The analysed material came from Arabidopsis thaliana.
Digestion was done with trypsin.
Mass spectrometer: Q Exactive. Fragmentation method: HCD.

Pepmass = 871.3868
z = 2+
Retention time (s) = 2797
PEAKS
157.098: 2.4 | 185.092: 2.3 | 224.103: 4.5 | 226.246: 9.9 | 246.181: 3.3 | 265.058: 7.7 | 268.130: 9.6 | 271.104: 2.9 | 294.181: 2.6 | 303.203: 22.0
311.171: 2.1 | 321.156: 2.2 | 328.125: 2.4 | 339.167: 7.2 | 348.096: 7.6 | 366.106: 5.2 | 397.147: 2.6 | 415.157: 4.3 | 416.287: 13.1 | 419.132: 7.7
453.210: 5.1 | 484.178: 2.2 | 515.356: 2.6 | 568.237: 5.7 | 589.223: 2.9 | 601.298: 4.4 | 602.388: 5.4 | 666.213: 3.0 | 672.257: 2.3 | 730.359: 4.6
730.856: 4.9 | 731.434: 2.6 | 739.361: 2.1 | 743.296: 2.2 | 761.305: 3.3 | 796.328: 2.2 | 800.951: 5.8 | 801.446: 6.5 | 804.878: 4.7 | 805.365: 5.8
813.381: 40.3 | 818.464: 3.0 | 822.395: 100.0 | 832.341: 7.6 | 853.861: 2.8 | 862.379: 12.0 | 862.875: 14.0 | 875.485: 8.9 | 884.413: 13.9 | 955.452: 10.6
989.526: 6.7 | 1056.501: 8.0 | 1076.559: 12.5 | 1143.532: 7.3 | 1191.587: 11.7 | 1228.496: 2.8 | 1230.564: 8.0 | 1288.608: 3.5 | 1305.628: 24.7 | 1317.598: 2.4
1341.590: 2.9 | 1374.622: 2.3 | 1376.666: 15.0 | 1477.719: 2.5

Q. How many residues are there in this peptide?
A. Its length is 17 residues.

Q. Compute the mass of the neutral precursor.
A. Applying (m/z − 1.00728) × 2 yields 1740.759 Da.

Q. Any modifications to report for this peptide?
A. Reportable modification: yes; phosphorylation on S1.

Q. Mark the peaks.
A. 157.098 int GV; 246.181 y2; 265.058 b2; 268.130 b3-H3PO4; 303.203 y3; 339.167 b4-H3PO4; 348.096 b3-H2O; 366.106 b3; 416.287 y4; 419.132 b4-H2O; 453.210 b5-H3PO4; 515.356 y5; 568.237 b6-H3PO4; 602.388 y6; 666.213 b6; 730.359 y15-H2O^2+; 730.856 y15-H2O^2+ isotope; 731.434 y7; 739.361 y15^2+; 818.464 y8; 822.395 precursor-H3PO4^2+; 862.379 precursor-H2O^2+; 862.875 precursor-NH3^2+; 875.485 y9; 989.526 y10; 1076.559 y11; 1191.587 y12; 1288.608 y13-NH3; 1305.628 y13; 1341.590 b14-H3PO4; 1376.666 y14; 1477.719 y15

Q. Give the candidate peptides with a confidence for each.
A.
1) S[+79.9663]PTANDSNGSESVIGVK	99%

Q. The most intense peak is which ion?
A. You are looking at precursor-H3PO4^2+ at m/z 822.395, which corresponds to the whole peptide after loss of phosphoric acid.

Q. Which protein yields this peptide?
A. Protein REDUCED CHLOROPLAST COVERAGE 2 (REC2, F4JKH6), residues 1501 to 1517; number of other genes with the same peptide: 4.

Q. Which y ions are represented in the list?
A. y2, y3, y4, y5, y6, y7, y8, y9, y10, y11, y12, y13, y14 and y15.